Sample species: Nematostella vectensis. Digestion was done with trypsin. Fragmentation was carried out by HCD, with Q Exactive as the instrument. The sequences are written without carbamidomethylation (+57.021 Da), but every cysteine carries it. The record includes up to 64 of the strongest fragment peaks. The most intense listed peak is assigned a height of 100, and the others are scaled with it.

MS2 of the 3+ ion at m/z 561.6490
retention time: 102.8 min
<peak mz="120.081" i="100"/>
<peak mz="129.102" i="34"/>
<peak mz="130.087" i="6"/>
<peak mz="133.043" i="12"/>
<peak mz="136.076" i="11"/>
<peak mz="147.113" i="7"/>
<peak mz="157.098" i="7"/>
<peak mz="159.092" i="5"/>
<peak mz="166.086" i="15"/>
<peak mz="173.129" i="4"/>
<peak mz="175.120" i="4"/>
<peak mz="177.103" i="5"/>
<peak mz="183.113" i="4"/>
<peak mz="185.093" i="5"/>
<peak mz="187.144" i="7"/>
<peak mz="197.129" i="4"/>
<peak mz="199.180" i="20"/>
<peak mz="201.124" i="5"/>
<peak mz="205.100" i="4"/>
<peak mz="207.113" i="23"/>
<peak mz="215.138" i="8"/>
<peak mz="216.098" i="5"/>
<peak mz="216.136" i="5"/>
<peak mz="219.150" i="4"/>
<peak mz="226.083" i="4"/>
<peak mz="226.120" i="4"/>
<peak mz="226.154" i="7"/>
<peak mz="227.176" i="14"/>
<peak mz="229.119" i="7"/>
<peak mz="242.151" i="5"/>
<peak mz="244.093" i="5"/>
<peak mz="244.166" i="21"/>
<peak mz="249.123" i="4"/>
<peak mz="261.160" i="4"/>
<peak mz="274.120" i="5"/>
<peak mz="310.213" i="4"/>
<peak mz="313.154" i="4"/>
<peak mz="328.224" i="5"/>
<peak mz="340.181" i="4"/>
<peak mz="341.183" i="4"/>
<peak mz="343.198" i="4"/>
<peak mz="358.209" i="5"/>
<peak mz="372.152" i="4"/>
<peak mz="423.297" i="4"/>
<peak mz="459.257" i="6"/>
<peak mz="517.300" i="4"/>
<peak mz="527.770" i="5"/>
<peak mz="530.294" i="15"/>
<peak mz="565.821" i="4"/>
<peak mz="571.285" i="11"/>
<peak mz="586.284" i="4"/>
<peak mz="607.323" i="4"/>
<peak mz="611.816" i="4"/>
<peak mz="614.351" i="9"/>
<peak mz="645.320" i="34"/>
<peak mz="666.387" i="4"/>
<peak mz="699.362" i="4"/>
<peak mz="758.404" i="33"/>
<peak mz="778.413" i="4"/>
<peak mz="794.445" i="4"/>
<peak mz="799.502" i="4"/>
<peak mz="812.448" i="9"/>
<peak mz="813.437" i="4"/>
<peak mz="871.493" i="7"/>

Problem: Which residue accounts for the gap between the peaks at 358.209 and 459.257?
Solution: Gap of 101.048 observed, consistent with residue mass 101.048 for threonine (T).

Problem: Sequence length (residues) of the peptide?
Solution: 15 residues.

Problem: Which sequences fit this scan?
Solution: {"IITLQNEILDATNPK": "99%"}

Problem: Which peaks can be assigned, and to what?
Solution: [(129.102, "y1-H2O"), (130.087, "y1-NH3"), (147.113, "y1"), (199.180, "a2"), (226.154, "y2-H2O"), (227.176, "b2"), (244.166, "y2"), (310.213, "b3-H2O"), (313.154, "internal TNP"), (328.224, "b3"), (341.183, "y3-NH3"), (343.198, "internal TLQ"), (358.209, "y3"), (372.152, "internal QNE"), (423.297, "b4-H2O"), (459.257, "y4"), (530.294, "y5"), (645.320, "y6"), (666.387, "b6-NH3"), (758.404, "y7"), (794.445, "b7-H2O"), (812.448, "b7"), (871.493, "y8")]

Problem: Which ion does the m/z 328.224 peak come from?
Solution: For m/z 328.224, the assignment is b3: the first 3 residues (IIT), charge 1+.